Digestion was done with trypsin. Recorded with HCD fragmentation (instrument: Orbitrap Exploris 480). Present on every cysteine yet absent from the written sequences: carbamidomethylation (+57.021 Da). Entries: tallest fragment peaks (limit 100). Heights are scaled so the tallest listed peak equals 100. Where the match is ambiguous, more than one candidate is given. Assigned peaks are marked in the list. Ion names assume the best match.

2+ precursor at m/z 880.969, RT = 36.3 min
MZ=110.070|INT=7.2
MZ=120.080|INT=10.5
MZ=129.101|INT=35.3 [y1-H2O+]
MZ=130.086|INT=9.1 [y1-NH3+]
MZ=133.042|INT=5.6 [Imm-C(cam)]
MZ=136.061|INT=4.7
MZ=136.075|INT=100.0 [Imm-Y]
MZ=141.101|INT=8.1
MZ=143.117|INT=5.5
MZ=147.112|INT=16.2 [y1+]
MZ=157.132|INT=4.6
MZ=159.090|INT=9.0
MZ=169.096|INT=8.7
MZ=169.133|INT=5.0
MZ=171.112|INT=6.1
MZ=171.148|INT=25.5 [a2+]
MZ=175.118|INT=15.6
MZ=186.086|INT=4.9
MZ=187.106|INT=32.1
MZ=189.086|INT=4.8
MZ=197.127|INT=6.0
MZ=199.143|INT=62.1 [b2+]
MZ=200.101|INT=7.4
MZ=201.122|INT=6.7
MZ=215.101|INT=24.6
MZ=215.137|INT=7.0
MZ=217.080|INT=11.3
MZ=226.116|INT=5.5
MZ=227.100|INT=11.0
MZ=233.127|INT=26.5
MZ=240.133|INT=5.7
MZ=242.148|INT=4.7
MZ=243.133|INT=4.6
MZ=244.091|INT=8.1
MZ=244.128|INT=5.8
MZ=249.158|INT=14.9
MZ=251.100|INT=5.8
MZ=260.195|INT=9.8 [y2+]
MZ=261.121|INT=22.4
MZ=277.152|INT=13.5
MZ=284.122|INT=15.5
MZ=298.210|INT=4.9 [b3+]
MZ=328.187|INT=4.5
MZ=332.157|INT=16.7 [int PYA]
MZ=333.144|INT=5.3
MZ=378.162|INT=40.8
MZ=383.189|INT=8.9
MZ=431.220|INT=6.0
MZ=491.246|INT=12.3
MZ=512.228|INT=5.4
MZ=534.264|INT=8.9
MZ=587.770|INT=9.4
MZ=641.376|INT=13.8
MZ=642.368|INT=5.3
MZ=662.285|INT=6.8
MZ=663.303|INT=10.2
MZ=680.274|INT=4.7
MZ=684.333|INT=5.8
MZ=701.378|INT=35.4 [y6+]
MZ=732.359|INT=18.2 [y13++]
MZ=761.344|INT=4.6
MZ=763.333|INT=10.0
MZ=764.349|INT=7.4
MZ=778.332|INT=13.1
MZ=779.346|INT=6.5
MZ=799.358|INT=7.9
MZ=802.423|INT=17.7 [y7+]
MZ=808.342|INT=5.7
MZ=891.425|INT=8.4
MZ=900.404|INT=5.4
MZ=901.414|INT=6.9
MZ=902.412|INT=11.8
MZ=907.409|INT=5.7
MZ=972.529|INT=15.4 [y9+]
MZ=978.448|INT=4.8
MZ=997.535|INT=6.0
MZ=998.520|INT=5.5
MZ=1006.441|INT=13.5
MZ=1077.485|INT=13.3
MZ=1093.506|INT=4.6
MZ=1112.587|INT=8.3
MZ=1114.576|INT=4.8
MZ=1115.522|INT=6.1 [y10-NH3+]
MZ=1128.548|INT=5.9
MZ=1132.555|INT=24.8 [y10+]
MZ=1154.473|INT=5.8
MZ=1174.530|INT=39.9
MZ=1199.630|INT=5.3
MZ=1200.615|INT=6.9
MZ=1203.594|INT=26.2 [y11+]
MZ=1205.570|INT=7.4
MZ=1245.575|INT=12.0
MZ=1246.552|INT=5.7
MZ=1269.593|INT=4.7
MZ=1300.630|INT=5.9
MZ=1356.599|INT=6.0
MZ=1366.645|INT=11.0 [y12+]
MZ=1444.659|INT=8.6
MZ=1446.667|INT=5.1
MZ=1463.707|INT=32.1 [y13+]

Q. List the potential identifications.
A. VVVPYACGLTPTNEIK 0.99
Probably mixed in: DVYLVDYSDKAQAPADIDECNLK (3+), giving b2+ 215.101, b3+ 378.162, b4+ 491.246, y4+ 534.264, y5+ 663.303, y6+ 778.332, y8+ 1006.441, y9+ 1077.485, y10+ 1174.530, y11+ 1245.575, b11+ 1269.593, y13+ 1444.659